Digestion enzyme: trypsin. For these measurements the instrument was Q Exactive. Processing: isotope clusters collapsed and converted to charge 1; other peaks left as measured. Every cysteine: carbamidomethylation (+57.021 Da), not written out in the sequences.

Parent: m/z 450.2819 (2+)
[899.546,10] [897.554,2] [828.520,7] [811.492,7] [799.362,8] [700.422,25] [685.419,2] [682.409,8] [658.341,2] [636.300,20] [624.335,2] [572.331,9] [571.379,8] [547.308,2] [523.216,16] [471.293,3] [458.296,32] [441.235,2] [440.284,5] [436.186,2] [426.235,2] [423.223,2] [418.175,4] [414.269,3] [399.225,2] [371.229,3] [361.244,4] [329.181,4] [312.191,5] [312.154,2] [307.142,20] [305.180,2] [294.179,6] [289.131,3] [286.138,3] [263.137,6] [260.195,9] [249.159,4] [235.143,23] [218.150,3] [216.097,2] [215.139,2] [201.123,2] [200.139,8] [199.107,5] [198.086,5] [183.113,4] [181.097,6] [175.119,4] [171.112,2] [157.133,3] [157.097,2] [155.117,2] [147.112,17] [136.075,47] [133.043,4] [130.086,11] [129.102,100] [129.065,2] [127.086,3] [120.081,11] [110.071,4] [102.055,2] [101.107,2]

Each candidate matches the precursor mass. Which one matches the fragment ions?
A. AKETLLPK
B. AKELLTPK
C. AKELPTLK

(C)
Series b and y, matched ions: 6 for A, 7 for B and 9 for C.

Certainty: secure, 99%
Annotated peaks:
- 147.112: y1
- 260.195: y2
- 361.244: y3
- 458.296: y4
- 571.379: y5
- 700.422: y6
- 828.520: y7
- 200.139: b2
- 329.181: b3
- 129.102: y1-18
- 130.086: y1-17
- 440.284: y4-18
- 682.409: y6-18
- 811.492: y7-17
- 183.113: b2-17
- 312.154: b3-17
- 294.179: int. LPT-18
- 312.191: int. LPT
- 371.229: int. KEL
- 441.235: int. ELPT
- 101.107: imm(K)
- 102.055: imm(E)